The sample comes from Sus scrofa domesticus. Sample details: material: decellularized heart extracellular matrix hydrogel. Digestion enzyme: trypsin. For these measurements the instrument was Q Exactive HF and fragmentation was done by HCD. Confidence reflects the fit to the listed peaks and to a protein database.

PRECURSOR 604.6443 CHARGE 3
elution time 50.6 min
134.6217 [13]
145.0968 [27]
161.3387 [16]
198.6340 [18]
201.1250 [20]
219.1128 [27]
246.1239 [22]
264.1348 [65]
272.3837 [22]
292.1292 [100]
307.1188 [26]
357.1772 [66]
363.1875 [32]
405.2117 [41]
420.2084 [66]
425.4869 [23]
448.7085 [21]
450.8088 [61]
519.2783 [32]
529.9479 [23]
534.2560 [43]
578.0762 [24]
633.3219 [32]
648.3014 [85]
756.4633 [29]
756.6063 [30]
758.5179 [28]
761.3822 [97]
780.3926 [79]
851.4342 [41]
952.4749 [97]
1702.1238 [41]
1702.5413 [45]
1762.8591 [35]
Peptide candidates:
1. [+57.0215]-SFLENLVTAFNVGSEK (75%)
Measured neutral mass: 1810.911 Da
Fragment ions: 201.1250 is internal VT | 219.1128 is internal AF | 264.1348 is a2 | 292.1292 is b2 | 357.1772 is internal LEN | 363.1875 is y3 | 405.2117 is b3 | 420.2084 is y4 | 519.2783 is y5 | 534.2560 is b4 | 633.3219 is y6 | 648.3014 is b5 | 761.3822 is b6 | 780.3926 is y7 | 851.4342 is y8 | 952.4749 is y9